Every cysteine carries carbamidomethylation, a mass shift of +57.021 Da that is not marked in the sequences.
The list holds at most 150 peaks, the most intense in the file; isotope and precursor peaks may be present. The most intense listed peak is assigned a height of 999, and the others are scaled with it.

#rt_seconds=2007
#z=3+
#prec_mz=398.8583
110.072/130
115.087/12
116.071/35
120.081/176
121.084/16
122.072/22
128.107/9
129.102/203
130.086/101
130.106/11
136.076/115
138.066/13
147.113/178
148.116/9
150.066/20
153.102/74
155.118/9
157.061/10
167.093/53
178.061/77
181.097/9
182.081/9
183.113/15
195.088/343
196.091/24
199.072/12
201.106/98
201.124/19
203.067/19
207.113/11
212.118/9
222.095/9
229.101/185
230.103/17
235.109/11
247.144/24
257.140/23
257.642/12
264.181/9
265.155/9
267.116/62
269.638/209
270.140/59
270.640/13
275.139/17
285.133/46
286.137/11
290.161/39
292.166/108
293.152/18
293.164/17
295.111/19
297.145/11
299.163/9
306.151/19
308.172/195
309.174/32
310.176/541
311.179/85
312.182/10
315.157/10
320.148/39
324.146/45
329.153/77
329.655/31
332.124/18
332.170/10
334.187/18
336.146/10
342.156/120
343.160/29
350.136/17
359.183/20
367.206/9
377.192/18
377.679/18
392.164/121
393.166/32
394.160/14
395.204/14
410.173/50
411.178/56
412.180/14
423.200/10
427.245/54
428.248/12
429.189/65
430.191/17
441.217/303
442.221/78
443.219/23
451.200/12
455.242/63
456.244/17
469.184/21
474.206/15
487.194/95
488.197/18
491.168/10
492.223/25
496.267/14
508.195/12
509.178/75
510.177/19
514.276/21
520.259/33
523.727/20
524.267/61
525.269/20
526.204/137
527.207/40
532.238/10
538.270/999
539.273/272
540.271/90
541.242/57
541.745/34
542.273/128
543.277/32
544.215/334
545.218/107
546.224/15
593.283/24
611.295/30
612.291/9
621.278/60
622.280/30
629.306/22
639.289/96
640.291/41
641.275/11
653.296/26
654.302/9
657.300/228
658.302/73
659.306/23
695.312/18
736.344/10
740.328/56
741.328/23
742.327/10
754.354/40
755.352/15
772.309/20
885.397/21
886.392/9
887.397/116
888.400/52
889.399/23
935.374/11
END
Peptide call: LGHFSDPMYK
Reliability: 0.99
Matched intensity: 79% | Stretches of unproven order: none
Fragment annotation: y1 at 147.113, y2 at 310.176, y3 at 441.217, y4 at 538.270, y4++ at 269.638, y5 at 653.296, y6 at 740.328, y7 at 887.397, y8+++ at 342.156, y9++ at 541.242, b3 at 308.172, b4 at 455.242, b5 at 542.273, b6 at 657.300, b6++ at 329.153, b7 at 754.354, b7++ at 377.679, b8 at 885.397, y1-H2O at 129.102, y1-NH3 at 130.086, y2-H2O at 292.166, y2-NH3 at 293.152, y4-H2O at 520.259, y9-H2O++ at 532.238, b2-H2O at 153.102, b3-H2O at 290.161, b5-H2O at 524.267, b6-H2O at 639.289, b6-H2O++ at 320.148, b7-H2O at 736.344, a4 at 427.245, a5 at 514.276, a6 at 629.306, internal-GH-CO at 167.093, internal-GH at 195.088, internal-PM-CO at 201.106, internal-SD at 203.067, internal-FS-CO at 207.113, internal-PM at 229.101, internal-FS at 235.109, internal-HF-CO at 257.140, internal-MY-CO at 267.116, internal-HF at 285.133, internal-MY at 295.111, internal-FSD-H2O at 332.124, internal-FSD at 350.136, internal-PMY at 392.164, internal-GHFS at 429.189, internal-HFSD at 487.194, immonium H at 110.072, immonium F at 120.081, immonium Y at 136.076, immonium F isotope at 121.084, y1-H2O isotope at 130.106, y1 isotope at 148.116, internal-GH isotope at 196.091, internal-PM isotope at 230.103, y4++ isotope at 270.140, y4++ 2nd isotope at 270.640, internal-HF isotope at 286.137, b3 isotope at 309.174, y2 isotope at 311.179, y2 2nd isotope at 312.182, b6++ isotope at 329.655, internal-PMY isotope at 393.166, a4 isotope at 428.248, internal-GHFS isotope at 430.191, y3 isotope at 442.221, b4 isotope at 456.244, internal-HFSD isotope at 488.197, b5-H2O isotope at 525.269, y4 isotope at 539.273, y4 2nd isotope at 540.271, y9++ isotope at 541.745, b5 isotope at 543.277, b6-H2O isotope at 640.291, y5 isotope at 654.302, b6 isotope at 658.302, b6 2nd isotope at 659.306, y6 isotope at 741.328, y6 2nd isotope at 742.327, b7 isotope at 755.352, y7 isotope at 888.400, y7 2nd isotope at 889.399

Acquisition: Organism(s): Homo sapiens. These are HCD spectra.